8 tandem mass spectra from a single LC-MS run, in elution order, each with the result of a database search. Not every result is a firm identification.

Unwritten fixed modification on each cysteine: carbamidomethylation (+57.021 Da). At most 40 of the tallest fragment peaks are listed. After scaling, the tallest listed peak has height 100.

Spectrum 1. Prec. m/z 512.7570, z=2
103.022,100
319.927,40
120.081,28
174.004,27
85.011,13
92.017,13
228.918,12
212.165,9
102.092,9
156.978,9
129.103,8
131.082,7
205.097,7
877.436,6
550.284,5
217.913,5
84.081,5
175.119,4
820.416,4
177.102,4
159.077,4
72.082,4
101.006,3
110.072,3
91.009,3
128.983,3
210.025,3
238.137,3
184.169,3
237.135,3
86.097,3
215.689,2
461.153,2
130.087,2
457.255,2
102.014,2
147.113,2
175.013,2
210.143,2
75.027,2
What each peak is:
147.113  y1+
550.284  y6+
820.416  y10+
877.436  y11+
205.097  b2+
129.103  y1-H2O+
130.087  y1-NH3+
177.102  a2+
72.082  V immonium
84.081  K-NH3 immonium
120.081  F immonium
Best candidate: FGGGGVSGTSAK
Chance of being right: 85%
Formula: C43H69N13O16
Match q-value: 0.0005
Peptide ends: one end was not made by the enzyme

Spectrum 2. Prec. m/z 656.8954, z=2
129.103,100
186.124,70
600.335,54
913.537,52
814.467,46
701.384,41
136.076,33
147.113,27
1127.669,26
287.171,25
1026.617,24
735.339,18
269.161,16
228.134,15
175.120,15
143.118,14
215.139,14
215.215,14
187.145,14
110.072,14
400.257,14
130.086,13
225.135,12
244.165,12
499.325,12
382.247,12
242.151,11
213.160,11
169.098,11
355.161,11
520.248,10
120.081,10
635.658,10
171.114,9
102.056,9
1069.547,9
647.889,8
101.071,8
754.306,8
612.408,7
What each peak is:
147.113  y1+
600.335  y5+
701.384  y6+
814.467  y7+
913.537  y8+
1026.617  y9+
1127.669  y10+
186.124  b2+
287.171  b3+
400.257  b4+
499.325  b5+
612.408  b6+
129.103  y1-H2O+
130.086  y1-NH3+
169.098  b2-NH3+
269.161  b3-H2O+
382.247  b4-H2O+
647.889  precursor-H2O++
187.145  internal TI-CO
213.160  internal IV
215.139  internal TI
228.134  internal QV
355.161  internal PEQ
101.071  Q immonium
102.056  E immonium
Best candidate: GKTIVLTPEQVK
Chance of being right: 99%
Formula: C59H105N15O18
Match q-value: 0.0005
Peptide ends: one end was not made by the enzyme

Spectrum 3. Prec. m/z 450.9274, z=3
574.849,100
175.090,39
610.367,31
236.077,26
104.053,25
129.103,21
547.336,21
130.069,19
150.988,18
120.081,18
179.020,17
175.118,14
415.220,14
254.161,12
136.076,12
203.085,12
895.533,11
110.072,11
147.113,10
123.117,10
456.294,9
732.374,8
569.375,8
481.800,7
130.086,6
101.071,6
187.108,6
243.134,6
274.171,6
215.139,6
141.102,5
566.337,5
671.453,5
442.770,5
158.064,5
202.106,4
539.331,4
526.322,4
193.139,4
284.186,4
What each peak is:
187.108  y2+
456.294  y4+
569.375  y5+
895.533  y8+
526.322  y9++
574.849  y10++
610.367  y11++
203.085  b2+
566.337  y10-NH3++
175.090  a2+
254.161  internal PR
101.071  Q immonium
104.053  M immonium
Best candidate: MAPRPTQLLRPA
Chance of being right: 99%
Formula: C59H103N19O15S
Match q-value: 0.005
Peptide ends: one end was not made by the enzyme

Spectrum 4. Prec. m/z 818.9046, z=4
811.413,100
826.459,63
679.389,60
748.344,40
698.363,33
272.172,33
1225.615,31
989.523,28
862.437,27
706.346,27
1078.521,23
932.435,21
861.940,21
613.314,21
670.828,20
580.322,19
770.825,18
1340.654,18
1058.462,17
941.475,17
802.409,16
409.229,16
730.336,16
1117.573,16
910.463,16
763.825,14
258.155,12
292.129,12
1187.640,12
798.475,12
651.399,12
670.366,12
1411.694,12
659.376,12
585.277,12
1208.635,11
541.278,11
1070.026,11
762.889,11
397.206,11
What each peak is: -
Best candidate: not identified

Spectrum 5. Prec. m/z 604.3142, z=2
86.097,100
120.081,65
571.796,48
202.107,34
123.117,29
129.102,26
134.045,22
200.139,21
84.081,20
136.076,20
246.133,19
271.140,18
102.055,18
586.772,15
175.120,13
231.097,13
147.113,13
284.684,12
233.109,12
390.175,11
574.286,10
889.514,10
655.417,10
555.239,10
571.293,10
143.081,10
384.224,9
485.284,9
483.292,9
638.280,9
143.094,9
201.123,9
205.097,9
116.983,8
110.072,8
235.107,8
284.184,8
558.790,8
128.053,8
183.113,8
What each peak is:
134.045  y1+
143.081  b2+
271.140  b4+
384.224  b5+
483.292  b6+
86.097  L/I immonium
102.055  E immonium
136.076  Y immonium
Best candidate: AAGAIVYVTEVD
Chance of being right: 85%
Formula: C54H86N12O19
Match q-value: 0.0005
Peptide ends: one end was not made by the enzyme

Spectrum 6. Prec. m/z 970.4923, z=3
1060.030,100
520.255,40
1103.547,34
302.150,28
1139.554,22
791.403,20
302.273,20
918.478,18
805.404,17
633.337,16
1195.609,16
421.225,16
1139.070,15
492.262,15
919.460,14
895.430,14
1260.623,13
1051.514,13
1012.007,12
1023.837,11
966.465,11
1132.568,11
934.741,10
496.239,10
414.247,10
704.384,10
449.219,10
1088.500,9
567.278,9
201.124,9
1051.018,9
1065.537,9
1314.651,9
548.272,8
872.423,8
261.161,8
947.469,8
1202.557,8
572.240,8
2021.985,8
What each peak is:
548.272  y5+
805.404  y7+
918.478  y8+
2021.985  y19+
1060.030  y20++
1103.547  y21++
1139.070  y22++
1195.609  y23++
302.150  b3+
449.219  b4+
520.255  b5+
633.337  b6+
704.384  b7+
791.403  b8+
1051.018  y20-H2O++
1051.514  y20-NH3++
421.225  a4+
492.262  a5+
201.124  internal SL
261.161  internal FL
Best candidate: PGFFAIASPPDASSGSLEFLIKENDATK
Chance of being right: 90%
Formula: C132H201N31O43
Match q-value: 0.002

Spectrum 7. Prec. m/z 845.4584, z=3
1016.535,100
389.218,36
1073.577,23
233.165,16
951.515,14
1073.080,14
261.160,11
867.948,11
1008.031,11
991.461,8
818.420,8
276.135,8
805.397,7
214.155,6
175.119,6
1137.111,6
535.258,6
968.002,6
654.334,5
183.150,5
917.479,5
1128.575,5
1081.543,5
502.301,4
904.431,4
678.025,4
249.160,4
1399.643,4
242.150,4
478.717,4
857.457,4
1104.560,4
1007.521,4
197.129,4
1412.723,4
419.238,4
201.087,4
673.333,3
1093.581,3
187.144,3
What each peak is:
175.119  y1+
419.238  y3+
951.515  y8+
818.420  y14++
867.948  y15++
917.479  y16++
968.002  y17++
1016.535  y18++
1073.080  y19++
1137.111  y20++
261.160  b2+
389.218  b3+
502.301  b4+
1007.521  y18-H2O++
1008.031  y18-NH3++
1128.575  y20-NH3++
233.165  a2+
214.155  internal QL-CO
242.150  internal QL
276.135  internal FQ
1073.577  y19++ isotope
Best candidate: LFQLPTVVNNEIVDTGAFRPFR selected as M+1
Chance of being right: 90%
Formula: C117H181N31O32
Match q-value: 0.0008

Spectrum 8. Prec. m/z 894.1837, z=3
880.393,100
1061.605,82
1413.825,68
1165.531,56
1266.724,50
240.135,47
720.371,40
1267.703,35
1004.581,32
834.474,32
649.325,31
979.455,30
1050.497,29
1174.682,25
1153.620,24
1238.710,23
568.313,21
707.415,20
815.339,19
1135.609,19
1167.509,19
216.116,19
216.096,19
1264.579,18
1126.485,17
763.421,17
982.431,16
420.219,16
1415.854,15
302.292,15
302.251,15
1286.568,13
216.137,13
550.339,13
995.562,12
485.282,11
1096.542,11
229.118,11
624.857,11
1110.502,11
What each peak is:
550.339  y4+
834.474  y7+
1004.581  y9+
1061.605  y10+
1174.682  y11+
1413.825  y14+
707.415  y14++
229.118  b2+
995.562  b9+
1153.620  b11+
1266.724  b12+
1135.609  b11-H2O+
568.313  b11-H2O++
624.857  b12-H2O++
1238.710  a12+
240.135  internal PAA
Best candidate: LDLNRNGLVGTIPAALGGLANVVYLR selected as M+1
Chance of being right: 90%
Formula: C120H203N35O34
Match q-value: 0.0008

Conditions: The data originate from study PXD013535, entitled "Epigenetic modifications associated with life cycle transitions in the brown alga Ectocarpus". Taxon: Ectocarpus siliculosus. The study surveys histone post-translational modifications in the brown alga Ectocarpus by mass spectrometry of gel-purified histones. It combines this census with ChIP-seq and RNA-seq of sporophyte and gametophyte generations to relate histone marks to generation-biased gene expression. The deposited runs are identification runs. The sample: strain: Ec32; material: histones from isolated nuclei; extract: acid-extracted histones, SDS-PAGE gel band, protease digest. Enzyme used for proteolysis: trypsin. Precursors were fragmented using HCD; instrument: Q Exactive HF-X.